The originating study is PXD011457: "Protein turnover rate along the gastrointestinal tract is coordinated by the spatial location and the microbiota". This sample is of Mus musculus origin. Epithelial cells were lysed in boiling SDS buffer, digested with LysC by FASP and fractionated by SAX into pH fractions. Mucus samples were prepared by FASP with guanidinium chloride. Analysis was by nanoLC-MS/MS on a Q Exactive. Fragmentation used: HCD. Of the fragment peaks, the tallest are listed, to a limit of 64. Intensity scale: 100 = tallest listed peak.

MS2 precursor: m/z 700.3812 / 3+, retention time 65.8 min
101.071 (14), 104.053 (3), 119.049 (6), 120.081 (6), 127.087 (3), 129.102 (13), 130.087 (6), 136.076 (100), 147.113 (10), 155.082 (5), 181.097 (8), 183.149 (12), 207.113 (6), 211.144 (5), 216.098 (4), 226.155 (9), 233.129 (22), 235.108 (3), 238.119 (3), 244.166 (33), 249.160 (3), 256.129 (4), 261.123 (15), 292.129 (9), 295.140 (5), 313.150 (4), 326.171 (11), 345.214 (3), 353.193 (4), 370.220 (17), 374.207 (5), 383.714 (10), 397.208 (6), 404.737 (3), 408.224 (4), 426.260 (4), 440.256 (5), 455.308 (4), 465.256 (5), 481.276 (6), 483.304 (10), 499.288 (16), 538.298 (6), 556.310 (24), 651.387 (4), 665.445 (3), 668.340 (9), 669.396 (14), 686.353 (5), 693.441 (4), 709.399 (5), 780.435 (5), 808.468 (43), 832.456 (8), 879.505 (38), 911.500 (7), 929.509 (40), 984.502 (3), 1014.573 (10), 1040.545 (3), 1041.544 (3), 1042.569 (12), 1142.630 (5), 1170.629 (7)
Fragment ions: 136.076 is Y immonium, 808.468 is b7, 929.509 is y9, 879.505 is b8, 244.166 is y2, 556.310 is y6, 233.129 is internal PY-CO, 370.220 is b3, 499.288 is y5, 261.123 is internal PY, 101.071 is Q immonium, 669.396 is y7, 129.102 is y1-H2O, 1042.569 is b9, 183.149 is internal IP-CO, 326.171 is internal PLD, 1014.573 is a9, 147.113 is y1, 483.304 is b4, 226.155 is y2-H2O, 292.129 is internal YQ, 832.456 is y8, 1170.629 is b10, 911.500 is y9-H2O, 207.113 is internal AY-CO, 481.276 is y5-H2O, 538.298 is y6-H2O, 130.087 is y1-NH3, 397.208 is internal PLDA, 440.256 is b8(2+), 1142.630 is a10, 211.144 is internal IP, 155.082 is internal GP, 465.256 is y9(2+), 374.207 is internal PYL, 353.193 is b3-NH3, 455.308 is a4, 256.129 is internal PGT, 693.441 is b6, 651.387 is y7-H2O, 313.150 is internal GPGT, 1041.544 is y10-NH3 iso1, 235.108 is internal AY, 1040.545 is y10-NH3, 665.445 is a6, 404.737 is b7(2+), 127.087 is internal GP-CO, 345.214 is y3, 238.119 is internal PGT-H2O
Rank 1: VNRIPLDAYQPYLGPGTPK
Reliability: 0.99
Lower-ranked matches: nothing close
Chemical formula: C97H151N25O27
Monoisotopic mass: 2098.1211 Da
Mass error: +0.3 ppm
Bond coverage: 14 of 18
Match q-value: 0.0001
Protein: Mitotic interactor and substrate of PLK1 (Misp, Q9D279)
Position in protein: 385-403
Taxon: Mus musculus
Order taken from the database: V1-R3, P5-L6, P15-G16